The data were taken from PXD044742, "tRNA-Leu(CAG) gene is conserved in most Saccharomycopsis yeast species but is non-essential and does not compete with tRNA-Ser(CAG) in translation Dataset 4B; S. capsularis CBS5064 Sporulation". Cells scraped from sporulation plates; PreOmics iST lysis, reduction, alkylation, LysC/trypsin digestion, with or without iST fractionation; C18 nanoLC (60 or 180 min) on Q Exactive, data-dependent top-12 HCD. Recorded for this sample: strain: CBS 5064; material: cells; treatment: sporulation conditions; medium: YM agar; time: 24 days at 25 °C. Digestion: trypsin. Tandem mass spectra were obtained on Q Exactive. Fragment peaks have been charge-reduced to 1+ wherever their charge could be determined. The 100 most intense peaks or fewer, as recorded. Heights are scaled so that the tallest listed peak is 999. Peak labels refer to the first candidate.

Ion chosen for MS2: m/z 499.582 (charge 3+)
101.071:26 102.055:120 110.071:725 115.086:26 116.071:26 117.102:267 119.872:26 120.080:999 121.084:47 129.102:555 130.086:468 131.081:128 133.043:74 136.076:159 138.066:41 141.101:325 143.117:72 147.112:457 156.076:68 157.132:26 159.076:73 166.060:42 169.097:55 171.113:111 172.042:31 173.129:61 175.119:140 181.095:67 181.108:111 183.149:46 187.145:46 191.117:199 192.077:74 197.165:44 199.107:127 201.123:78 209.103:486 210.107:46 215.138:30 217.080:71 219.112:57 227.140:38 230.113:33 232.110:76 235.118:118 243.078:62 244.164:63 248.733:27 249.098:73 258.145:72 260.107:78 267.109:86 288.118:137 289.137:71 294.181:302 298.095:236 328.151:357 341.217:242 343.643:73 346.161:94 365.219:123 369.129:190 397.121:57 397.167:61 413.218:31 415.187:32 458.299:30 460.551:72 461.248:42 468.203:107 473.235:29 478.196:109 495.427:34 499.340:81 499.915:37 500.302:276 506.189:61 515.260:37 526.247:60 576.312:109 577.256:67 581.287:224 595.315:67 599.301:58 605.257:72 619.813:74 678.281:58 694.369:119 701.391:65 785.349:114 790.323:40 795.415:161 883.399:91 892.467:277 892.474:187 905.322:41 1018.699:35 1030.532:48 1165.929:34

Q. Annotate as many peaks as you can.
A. 102.055 E immonium, 110.071 H immonium, 120.080 F immonium, 121.084 F immonium isotope, 129.102 y1-H2O, 130.086 y1-NH3, 133.043 C(cam) immonium, 147.112 y1, 232.110 a2, 260.107 b2, 288.118 internal-SEA, 294.181 y2, 346.161 internal-HAH, 365.219 y3, 397.167 b3, 468.203 b4, 506.189 internal-C[+57.0215]HAH, 515.260 y9 2+, 581.287 y5, 599.301 internal-PTLSEA, 605.257 b5, 694.369 y6, 785.349 b7-H2O, 795.415 y7, 892.474 y8

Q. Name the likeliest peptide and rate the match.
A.
  VC[+57.0215]HAHPTLSEAFK	99%

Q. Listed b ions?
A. b2, b3, b4 and b5.